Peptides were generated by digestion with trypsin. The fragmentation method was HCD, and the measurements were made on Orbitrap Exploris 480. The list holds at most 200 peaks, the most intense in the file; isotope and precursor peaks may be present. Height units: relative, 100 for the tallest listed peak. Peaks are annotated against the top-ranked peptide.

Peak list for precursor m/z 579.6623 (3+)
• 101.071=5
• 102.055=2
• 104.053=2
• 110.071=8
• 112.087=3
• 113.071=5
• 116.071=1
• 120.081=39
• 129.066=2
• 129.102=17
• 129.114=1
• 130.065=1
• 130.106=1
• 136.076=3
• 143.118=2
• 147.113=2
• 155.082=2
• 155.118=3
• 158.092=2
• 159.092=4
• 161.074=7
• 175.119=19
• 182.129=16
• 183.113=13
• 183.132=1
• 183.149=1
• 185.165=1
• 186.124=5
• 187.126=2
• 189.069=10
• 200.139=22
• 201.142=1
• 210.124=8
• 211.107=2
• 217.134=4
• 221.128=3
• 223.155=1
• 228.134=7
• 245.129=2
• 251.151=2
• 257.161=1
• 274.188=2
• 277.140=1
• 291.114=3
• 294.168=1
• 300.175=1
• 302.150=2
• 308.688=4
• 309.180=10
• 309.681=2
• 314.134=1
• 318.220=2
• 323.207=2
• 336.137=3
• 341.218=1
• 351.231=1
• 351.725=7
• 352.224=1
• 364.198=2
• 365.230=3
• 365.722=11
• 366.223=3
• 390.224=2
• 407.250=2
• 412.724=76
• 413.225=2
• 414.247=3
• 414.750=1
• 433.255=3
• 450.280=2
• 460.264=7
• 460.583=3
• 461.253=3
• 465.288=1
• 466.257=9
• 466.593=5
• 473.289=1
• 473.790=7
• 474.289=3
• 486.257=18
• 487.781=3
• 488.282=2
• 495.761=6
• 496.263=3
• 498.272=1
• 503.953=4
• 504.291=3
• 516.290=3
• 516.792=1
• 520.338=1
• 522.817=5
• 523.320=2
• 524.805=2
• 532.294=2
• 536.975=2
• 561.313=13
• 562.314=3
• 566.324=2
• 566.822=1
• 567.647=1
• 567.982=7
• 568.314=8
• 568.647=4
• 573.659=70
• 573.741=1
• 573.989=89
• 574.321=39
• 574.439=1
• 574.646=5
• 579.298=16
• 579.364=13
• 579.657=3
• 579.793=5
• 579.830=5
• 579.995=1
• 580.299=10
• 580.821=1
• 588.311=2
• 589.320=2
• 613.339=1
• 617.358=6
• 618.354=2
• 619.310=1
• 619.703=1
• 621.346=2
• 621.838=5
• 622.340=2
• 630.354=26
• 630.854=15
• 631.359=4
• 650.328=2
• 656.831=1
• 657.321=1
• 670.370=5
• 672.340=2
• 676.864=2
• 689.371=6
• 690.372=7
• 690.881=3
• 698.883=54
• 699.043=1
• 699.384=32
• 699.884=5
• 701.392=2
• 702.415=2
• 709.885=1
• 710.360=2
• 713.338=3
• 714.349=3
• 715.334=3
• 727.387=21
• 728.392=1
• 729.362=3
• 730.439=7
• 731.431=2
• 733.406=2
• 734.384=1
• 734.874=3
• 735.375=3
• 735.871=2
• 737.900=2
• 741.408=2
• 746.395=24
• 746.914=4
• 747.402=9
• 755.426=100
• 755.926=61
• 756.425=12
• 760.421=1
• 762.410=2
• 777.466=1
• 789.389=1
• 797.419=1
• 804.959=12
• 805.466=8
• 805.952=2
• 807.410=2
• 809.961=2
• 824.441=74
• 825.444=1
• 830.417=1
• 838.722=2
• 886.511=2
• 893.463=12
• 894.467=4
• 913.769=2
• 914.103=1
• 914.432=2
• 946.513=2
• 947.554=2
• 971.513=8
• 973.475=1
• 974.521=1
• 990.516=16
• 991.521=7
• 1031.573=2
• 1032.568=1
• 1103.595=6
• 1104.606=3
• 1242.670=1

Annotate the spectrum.
175.119 [y1], 274.188 [y2], 460.264 [y3], 561.313 [y4], 689.371 [y5], 746.395 [y6], 893.463 [y7], 990.516 [y8], 495.761 [y8++], 1103.595 [y9], 630.354 [y10++], 698.883 [y11++], 466.257 [y11+++], 755.426 [y12++], 503.953 [y12+++], 804.959 [y13++], 536.975 [y13+++], 228.134 [b2], 341.218 [b3], 524.805 [b9++], 158.092 [y1-NH3], 257.161 [y2-NH3], 672.340 [y5-NH3], 729.362 [y6-NH3], 1242.670 [y10-NH3], 621.346 [y10-H2O++], 621.838 [y10-NH3++], 690.372 [y11-NH3++], 746.914 [y12-NH3++], 210.124 [b2-H2O], 211.107 [b2-NH3], 323.207 [b3-H2O], 461.253 [b4-NH3], 617.358 [b5-NH3], 308.688 [b5-H2O++], 309.180 [b5-NH3++], 730.439 [b6-NH3], 365.230 [b6-H2O++], 365.722 [b6-NH3++], 414.247 [b7-NH3++], 487.781 [b8-NH3++], 1031.573 [b9-NH3], 516.290 [b9-NH3++], 101.071 [a1], 200.139 [a2], 573.659 [p-H2O+++], 573.989 [p-NH3+++], 217.134 [internal PF-CO], 223.155 [internal LH-CO], 245.129 [internal PF], 251.151 [internal LH], 294.168 [internal HR], 302.150 [internal PFG], 407.250 [internal LHR], 520.338 [internal LHRL], 110.071 [immonium H], 112.087 [immonium R-NH3], 120.081 [immonium F], 129.114 [immonium R], 159.092 [immonium W], 201.142 [a2 13C], 309.681 [b5-NH3++ 13C], 366.223 [b6-NH3++ 13C], 414.750 [b7-NH3++ 13C], 466.593 [y11+++ 13C], 488.282 [b8-NH3++ 13C], 496.263 [y8++ 13C], 504.291 [y12+++ 13C], 516.792 [b9-NH3++ 13C], 562.314 [y4 13C], 574.321 [p-NH3+++ 13C], 622.340 [y10-NH3++ 13C], 630.854 [y10++ 13C], 631.359 [y10++ 13C2], 699.384 [y11++ 13C], 699.884 [y11++ 13C2], 747.402 [y6 13C], 755.926 [y12++ 13C], 756.425 [y12++ 13C2], 805.466 [y13++ 13C], 894.467 [y7 13C], 991.521 [y8 13C], 1032.568 [b9-NH3 13C], 1104.606 [y9 13C]

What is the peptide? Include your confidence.
QVLHRLPFGQTWVR - 99%